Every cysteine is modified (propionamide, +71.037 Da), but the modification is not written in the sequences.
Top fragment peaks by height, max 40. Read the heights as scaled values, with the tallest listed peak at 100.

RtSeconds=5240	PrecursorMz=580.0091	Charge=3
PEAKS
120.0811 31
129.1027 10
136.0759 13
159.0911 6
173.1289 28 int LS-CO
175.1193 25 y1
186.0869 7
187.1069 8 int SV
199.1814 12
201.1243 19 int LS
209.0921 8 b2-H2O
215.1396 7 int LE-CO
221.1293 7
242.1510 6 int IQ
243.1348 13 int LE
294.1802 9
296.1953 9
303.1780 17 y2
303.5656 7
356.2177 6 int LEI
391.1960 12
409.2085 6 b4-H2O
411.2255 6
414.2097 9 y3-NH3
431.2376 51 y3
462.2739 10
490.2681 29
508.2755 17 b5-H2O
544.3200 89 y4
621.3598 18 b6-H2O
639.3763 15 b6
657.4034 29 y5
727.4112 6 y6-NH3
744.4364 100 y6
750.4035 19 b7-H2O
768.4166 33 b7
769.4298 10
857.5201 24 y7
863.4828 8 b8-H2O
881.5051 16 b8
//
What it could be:
* EPLSVLEILSLIQQR	0.99
PTMs: none; Theoretical neutral mass: 1737.0036 Da; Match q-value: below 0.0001; Protein: RNA-directed DNA polymerase (EXOC3L2, A0AAA9RVT1); Residues: 171-185; Stretches of unproven order: E1-L6

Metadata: Biological source: Bos taurus. Sample details: strain: German Holstein; material: kidney cortex and medulla; medium: total mixed ration, 15% crude protein. Proteins were subjected to digestion with trypsin. Mass spectrometer used: Q Exactive HF.